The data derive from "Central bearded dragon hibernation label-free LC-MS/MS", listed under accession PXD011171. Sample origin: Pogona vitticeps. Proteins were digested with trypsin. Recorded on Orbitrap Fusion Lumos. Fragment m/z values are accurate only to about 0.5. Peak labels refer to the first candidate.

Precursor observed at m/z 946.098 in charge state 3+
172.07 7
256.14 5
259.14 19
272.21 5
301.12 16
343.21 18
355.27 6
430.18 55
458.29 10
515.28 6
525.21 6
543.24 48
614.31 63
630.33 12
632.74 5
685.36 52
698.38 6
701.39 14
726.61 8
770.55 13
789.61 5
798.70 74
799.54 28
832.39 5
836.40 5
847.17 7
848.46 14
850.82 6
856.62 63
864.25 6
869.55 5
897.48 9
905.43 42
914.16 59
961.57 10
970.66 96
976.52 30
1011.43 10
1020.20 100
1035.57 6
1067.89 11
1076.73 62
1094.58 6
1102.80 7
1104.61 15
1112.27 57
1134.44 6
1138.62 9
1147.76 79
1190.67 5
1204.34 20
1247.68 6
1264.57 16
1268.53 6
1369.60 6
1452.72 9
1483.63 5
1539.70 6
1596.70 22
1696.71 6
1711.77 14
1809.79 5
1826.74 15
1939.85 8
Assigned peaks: 272.21: y2, 343.21: y3, 172.07: y3^2+, 458.29: y4, 630.33: y6, 701.39: y7, 848.46: y8, 905.43: y9, 976.52: y10, 1104.61: y11, 1264.57: y12, 632.74: y12^2+, 698.38: y13^2+, 1452.72: y14, 1539.70: y15, 770.55: y15^2+, 1596.70: y16, 1011.43: b10
Sequences that fit:
* ADEEIAALVVDNGSGMC[Carbamidomethyl]KAGFAGDDAPR (prob. 98%)
Share of listed intensity explained: 19%
Backbone bonds with an ion: 15 of 27
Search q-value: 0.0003
Precursor neutral mass: 2835.272 Da